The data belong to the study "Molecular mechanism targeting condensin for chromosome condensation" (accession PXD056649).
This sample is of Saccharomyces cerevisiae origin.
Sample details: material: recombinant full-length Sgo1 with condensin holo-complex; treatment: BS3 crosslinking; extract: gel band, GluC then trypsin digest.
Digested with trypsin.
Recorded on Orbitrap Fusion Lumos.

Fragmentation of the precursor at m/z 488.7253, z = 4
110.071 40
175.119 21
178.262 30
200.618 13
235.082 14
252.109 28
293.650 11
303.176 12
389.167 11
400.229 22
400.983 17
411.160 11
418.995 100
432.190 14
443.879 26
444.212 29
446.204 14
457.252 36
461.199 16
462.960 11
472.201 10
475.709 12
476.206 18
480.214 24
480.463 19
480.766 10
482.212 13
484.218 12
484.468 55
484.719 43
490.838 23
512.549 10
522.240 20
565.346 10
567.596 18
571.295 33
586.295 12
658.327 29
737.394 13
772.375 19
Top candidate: RNHHHSHHHNSNGPQR
Est. probability: 0.90
Modifications: none | Molecular formula: C78H114N38O23 | Explained intensity: 43% | Cleavages seen: 8 of 15 | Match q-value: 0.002 | Organism: Saccharomyces cerevisiae | Cleavage: one end was not made by the enzyme | Residues the ladder does not order: R1-H8
Annotation:
110.071 40 imm. H
175.119 21 y1
178.262 30 unknown
200.618 13 y3++
235.082 14 unknown
252.109 28 unknown
293.650 11 unknown
303.176 12 y2
389.167 11 internal-NHH
400.229 22 y3
400.983 17 unknown
411.160 11 unknown
418.995 100 unknown
432.190 14 b10+++
443.879 26 unknown
444.212 29 unknown
446.204 14 y8-H2O++
457.252 36 y4
461.199 16 unknown
462.960 11 unknown
472.201 10 unknown
475.709 12 unknown
476.206 18 unknown
480.214 24 unknown
480.463 19 unknown
480.766 10 unknown
482.212 13 unknown
484.218 12 unknown
484.468 55 parent-NH3++++
484.719 43 parent-NH3++++ isotope
490.838 23 unknown
512.549 10 unknown
522.240 20 b8++
565.346 10 unknown
567.596 18 unknown
571.295 33 y5
586.295 12 unknown
658.327 29 y6
737.394 13 unknown
772.375 19 y7